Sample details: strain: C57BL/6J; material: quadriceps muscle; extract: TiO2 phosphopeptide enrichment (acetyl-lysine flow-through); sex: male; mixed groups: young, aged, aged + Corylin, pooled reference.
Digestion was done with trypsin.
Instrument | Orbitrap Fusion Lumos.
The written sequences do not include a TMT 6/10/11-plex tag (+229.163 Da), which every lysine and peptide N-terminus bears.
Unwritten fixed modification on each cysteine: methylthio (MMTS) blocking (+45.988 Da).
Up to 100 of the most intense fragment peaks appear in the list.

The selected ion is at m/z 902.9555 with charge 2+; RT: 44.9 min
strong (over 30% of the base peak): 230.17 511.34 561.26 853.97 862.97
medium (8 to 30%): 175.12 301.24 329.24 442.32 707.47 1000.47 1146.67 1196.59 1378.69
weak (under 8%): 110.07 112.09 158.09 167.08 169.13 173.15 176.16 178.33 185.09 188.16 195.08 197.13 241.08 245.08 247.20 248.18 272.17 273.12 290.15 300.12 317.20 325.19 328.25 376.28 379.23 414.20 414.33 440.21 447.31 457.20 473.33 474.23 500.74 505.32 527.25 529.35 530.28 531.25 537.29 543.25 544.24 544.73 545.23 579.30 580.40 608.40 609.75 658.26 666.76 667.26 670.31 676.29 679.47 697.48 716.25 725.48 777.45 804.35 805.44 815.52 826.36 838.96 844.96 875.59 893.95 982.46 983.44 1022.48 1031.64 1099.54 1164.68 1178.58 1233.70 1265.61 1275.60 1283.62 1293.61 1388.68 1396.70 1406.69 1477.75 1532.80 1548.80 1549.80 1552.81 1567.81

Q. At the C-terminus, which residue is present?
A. Arginine, symbol R.

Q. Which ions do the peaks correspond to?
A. 175.12: y(1), 290.15: y(2), 474.23: y(4), 561.26: y(5), 676.29: y(6), 804.35: y(7), 1000.47: y(9), 500.74: y(9)^2+, 1099.54: y(10), 1196.59: y(11), 329.24: b(1), 442.32: b(2), 805.44: b(5), 158.09: y(1)-17, 273.12: y(2)-17, 457.20: y(4)-17, 543.25: y(5)-18, 544.24: y(5)-17, 982.46: y(9)-18, 983.44: y(9)-17, 1178.58: y(11)-18, 1265.61: y(12)-98, 1378.69: y(13)-98, 511.34: b(3)-98, 608.40: b(4)-98, 707.47: b(5)-98, 1031.64: b(8)-98, 1146.67: b(9)-98, 1233.70: b(10)-98, 1532.80: b(13)-98, 301.24: a(1), 414.33: a(2), 777.45: a(5), 853.97: p-98^2+, 893.95: p-18^2+, 167.08: int SP-18, 169.13: int PV-28, 185.09: int SP, 197.13: int PV, 300.12: int DSP, 325.19: int PVQ, 440.21: int PVQD, 527.25: int PVQDS, 112.09: imm R-17, 230.17: intact tag

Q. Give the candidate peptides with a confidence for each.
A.
1) VLS[Phospho]PVPVQDSPSDR (99%)

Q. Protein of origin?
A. Isoform 2 of Periaxin (Prx, O55103-2), residues 130 to 143.

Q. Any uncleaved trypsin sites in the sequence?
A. None were missed.

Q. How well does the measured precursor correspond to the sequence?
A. Compared with the calculated m/z (902.9558), the error amounts to -0.4 ppm.

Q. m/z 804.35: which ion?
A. mz=804.35; ion=y(7); description=the last 7 residues (QDSPSDR), charge 1+